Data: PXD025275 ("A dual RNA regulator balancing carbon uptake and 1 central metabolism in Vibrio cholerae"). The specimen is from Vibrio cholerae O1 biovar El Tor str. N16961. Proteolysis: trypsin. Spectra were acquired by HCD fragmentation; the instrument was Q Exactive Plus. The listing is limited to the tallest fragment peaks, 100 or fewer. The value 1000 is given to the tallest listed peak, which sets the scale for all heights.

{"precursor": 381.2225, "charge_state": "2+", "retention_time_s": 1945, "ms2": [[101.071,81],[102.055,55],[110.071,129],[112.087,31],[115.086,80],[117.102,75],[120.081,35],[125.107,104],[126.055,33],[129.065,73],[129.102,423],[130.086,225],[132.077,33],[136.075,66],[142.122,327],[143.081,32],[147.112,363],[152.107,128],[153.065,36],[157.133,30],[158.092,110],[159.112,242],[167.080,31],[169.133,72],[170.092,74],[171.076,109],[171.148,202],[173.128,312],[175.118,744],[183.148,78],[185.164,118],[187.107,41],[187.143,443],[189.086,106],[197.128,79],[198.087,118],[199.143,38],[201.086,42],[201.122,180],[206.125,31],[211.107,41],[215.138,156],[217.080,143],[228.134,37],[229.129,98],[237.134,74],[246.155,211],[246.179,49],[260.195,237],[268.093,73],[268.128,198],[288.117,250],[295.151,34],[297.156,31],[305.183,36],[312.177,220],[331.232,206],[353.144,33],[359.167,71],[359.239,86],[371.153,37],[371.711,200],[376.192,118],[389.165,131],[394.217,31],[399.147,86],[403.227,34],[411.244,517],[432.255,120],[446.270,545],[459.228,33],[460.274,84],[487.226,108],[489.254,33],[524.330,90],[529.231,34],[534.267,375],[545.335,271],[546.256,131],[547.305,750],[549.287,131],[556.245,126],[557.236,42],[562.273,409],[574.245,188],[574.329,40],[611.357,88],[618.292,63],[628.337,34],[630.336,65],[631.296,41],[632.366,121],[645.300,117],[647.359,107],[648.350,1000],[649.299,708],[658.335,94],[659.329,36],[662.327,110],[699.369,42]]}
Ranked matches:
#1 LTSEALK (secure)
Modified residues: none
Mass error: -3.4 ppm
Matched intensity: 30%
Cleavages seen: 6 of 6
From protein: Phosphomannomutase (rfbB, Q06951)
Peak assignments:
y1 147.112
y2 260.195
y3 331.232
y4 460.274
y5 547.305
y6 648.350
b2 215.138
y1-H2O 129.102
y1-NH3 130.086
y6-H2O 630.336
b2-H2O 197.128
a2 187.143
int. SEA 288.117
int. TSEA 389.165
E immonium 102.055